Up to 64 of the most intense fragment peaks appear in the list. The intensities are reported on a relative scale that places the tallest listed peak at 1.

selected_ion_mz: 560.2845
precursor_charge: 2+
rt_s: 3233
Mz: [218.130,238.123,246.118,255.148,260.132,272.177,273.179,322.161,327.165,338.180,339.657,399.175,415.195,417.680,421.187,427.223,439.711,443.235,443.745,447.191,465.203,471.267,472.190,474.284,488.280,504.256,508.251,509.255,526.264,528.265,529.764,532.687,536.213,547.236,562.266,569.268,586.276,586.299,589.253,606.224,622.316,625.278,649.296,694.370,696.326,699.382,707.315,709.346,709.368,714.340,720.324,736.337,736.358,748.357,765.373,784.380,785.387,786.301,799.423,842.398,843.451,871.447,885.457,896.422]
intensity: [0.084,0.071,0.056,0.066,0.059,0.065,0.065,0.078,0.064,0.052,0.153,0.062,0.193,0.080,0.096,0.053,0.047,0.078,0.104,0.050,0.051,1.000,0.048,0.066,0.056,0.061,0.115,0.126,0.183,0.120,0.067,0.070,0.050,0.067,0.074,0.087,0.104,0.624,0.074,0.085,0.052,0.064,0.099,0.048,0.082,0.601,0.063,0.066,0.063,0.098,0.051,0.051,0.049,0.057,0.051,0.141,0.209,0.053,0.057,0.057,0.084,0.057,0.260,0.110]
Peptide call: AYWLDPAQR, probability 99%
Modified residues: none
Molecular formula: C52H74N14O14
Theoretical neutral mass: 1118.5509 Da
Precursor mass error: +3.2 ppm
Intensity explained: 42%
Neutral mass: 1118.554 Da
Identified fragments:
y4	471.27
y5	586.30
y6	699.38
y7	885.46
y7++	443.24
b3	421.19
b5	649.30
y5-NH3	569.27
internal WLD	415.20

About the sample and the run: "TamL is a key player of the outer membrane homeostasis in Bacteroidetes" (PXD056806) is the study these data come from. Species: Flavobacterium johnsoniae. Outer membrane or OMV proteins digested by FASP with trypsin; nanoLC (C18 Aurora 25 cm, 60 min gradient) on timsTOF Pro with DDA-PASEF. Conditions of this sample: medium: CYE medium. The protein sample was treated with trypsin for digestion. Analysis was carried out on timsTOF Pro.